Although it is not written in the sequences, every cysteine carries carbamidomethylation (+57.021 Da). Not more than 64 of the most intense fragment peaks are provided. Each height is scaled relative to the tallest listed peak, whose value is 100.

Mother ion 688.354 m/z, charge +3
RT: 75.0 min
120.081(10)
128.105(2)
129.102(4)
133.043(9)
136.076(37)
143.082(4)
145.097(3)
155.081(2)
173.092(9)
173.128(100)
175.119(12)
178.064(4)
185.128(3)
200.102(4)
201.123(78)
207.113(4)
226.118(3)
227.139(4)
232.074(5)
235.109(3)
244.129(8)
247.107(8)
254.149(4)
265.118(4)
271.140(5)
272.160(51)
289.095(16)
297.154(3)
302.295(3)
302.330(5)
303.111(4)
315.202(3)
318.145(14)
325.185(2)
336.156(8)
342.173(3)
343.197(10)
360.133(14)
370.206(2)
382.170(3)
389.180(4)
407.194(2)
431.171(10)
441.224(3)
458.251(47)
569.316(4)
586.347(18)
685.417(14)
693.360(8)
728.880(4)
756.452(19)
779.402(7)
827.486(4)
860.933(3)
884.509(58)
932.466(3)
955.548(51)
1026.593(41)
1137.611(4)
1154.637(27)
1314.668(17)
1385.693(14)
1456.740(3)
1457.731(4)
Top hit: SLAAYTAACQAAGAAVKPWR
Confidence: 99%
Modified residues: only the fixed ones; Calculated monoisotopic mass: 2062.0418 Da; Intensity explained: 92%; Observed mass: 2062.040 Da; Stretches of unproven order: S1-L2, P18-W19
Explained peaks: y1 +R (175.119) | y3 +PW (458.251) | y4 +K (586.347) | y5 +V (685.417) | y6 +A (756.452) | y7 +A (827.486) | y8 +G (884.509) | y9 +A (955.548) | y10 +A (1026.593) | y11 +Q (1154.637) | y12 +C (1314.668) | y13++ +A (693.360) | y14 +A (1456.740) | y14++ (728.880) | y15++ +T (779.402) | y16++ +Y (860.933) | b2 +SL (201.123) | b3 +A (272.160) | b4 +A (343.197) | y3-NH3 (441.224) | y4-NH3 (569.316) | y11-NH3 (1137.611) | b3-H2O (254.149) | b4-H2O (325.185) | a2 (173.128) | a4 (315.202) | int AA (143.082) | int TA-CO (145.097) | int TA-H2O (155.081) | int TA (173.092) | int LA (185.128) | int QA (200.102) | int AY-CO (207.113) | int TAA-H2O (226.118) | int AC (232.074) | int AY (235.109) | int TAA (244.129) | int YT-H2O (247.107) | int YT (265.118) | int QAA (271.140) | int CQ (289.095) | int AAC (303.111) | int AYT-H2O (318.145) | int AYT (336.156) | int ACQ (360.133) | int AAYT (407.194) | int AACQ (431.171) | imm C(cam) (133.043) | imm Y (136.076) | y14 M+1 (1457.731)

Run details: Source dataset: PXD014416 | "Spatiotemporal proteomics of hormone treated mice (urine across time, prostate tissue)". Sample: Mus musculus. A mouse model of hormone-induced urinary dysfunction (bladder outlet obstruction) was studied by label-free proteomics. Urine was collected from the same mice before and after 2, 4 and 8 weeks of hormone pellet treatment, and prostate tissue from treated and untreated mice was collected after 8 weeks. The enzyme used for digestion was trypsin. Mass spectrometer: Q Exactive. Fragmentation method: HCD.